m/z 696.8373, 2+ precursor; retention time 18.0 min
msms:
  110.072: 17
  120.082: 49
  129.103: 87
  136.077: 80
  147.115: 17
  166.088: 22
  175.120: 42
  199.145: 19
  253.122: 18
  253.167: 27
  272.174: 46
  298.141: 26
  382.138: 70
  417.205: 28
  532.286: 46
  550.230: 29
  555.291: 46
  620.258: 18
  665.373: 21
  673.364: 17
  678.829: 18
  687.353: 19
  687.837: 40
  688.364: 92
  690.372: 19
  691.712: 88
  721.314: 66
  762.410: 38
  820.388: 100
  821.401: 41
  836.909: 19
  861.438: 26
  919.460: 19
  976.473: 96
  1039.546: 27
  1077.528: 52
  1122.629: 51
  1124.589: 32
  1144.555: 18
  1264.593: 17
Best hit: DSLTGVVTNDESR
Posterior probability: 99%
Modified residues: none
Elemental formula: C55H93N17O25
Theoretical neutral mass: 1391.6529 Da
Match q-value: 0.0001
Protein match: 4Fe-4S ferredoxin iron-sulfur binding domain protein (DEACI_1342, A0A8S0W7F2)
Location: 81-93
Species: Acididesulfobacillus acetoxydans
Fragment annotation:
y1 175.120
y5 620.258
y6 721.314
y7 820.388
y8 919.460
y9 976.473
y10 1077.528
b4 417.205
b3-H2O 298.141
b6-H2O 555.291
parent-H2O 2+ 687.837

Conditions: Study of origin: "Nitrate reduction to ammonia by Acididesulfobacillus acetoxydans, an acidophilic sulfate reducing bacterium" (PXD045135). The biological source of the sample is Acididesulfobacillus acetoxydans. The peptides come from proteins digested with trypsin. The fragmentation method was HCD, and the measurements were made on Orbitrap Exploris 480.